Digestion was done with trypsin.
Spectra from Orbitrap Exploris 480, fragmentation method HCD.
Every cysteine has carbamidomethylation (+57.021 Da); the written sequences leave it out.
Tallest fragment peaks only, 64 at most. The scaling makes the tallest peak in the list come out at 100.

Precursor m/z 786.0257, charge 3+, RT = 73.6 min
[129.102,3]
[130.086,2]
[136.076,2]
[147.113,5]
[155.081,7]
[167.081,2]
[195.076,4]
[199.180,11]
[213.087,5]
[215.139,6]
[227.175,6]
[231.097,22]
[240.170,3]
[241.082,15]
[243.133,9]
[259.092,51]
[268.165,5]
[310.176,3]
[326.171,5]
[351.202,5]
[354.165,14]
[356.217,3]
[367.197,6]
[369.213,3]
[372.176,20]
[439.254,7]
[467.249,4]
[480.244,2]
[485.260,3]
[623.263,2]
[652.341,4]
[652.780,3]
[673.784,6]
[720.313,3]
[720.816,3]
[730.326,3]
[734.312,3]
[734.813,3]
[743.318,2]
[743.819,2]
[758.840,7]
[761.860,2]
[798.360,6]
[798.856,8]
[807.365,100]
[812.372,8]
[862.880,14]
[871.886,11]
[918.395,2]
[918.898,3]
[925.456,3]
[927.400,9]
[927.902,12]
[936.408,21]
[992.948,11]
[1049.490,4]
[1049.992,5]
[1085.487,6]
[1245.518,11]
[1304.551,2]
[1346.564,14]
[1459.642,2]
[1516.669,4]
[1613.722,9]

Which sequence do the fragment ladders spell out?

The uncharged mass of the precursor at m/z 786.0257 (3+) is 2355.055 Da.

Beginning at water plus a proton (19.018), read the y ions from the C-terminus:
y1 147.113: +128.095 = K
y2 310.176: +163.063 = Y
y3 367.197: +57.021 = G
y5 652.341: +285.144 = a gap that fits E + R, or V + W (order open)
y6 812.372: +160.031 = C(+57.02)
y7 925.456: +113.084 = L/I
y8 1085.487: +160.031 = C(+57.02)
y9 1245.518: +160.031 = C(+57.02)
y10 1346.564: +101.046 = T
y11 1459.642: +113.078 = L/I
y12 1516.669: +57.027 = G
y13 1613.722: +97.053 = P
Interval from the last y ion to the full peptide (MH+): 742.34 = an open gap

Starting from a proton (1.007), the b series reads from the N-terminus:
b2 259.092: +258.085 = a gap consistent with E + E
b3 372.176: +113.084 = L/I
b4 485.260: +113.084 = L/I

Across the two ladders, b 485.260 to the complement of y 1613.722: 258.09 = a gap consistent with E + E

These singly charged ions give only part of the sequence: [258.085]LL[258.09]PGLTCCLC[285.144]GYK. L is written for L/I.

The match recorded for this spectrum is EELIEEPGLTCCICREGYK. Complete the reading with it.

The gap of 258.085 is EE, calculated 258.085.
The gap of 258.09 is EE, calculated 258.085.
The gap of 285.144 is RE, calculated 285.144.
Total: 2355.055 Da calculated, 2355.055 Da from the precursor.

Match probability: 0.99
Explained peaks: 129.102 is y1-18, 130.086 is y1-17, 136.076 is Imm-Y, 147.113 is y1, 155.081 is internal PG, 199.180 is internal LI-28, 215.139 is internal LT, 227.175 is internal LI, 231.097 is a2, 241.082 is b2-18, 243.133 is internal EL, 259.092 is b2, 268.165 is internal PGL, 310.176 is y2, 354.165 is b3-18, 356.217 is internal ELI, 367.197 is y3, 369.213 is internal PGLT, 372.176 is b3, 467.249 is b4-18, 485.260 is b4, 623.263 is y9^2, 652.341 is y5, 673.784 is y10^2, 730.326 is y11^2, 758.840 is y12^2, 798.360 is y13-18^2, 798.856 is y13-17^2, 807.365 is y13^2, 812.372 is y6, 862.880 is y14-18^2, 871.886 is y14^2, 925.456 is y7, 927.400 is y15-18^2, 927.902 is y15-17^2, 936.408 is y15^2, 992.948 is y16^2, 1049.490 is y17^2, 1049.992 is y17^2 isotope, 1085.487 is y8, 1245.518 is y9, 1346.564 is y10, 1459.642 is y11, 1516.669 is y12, 1613.722 is y13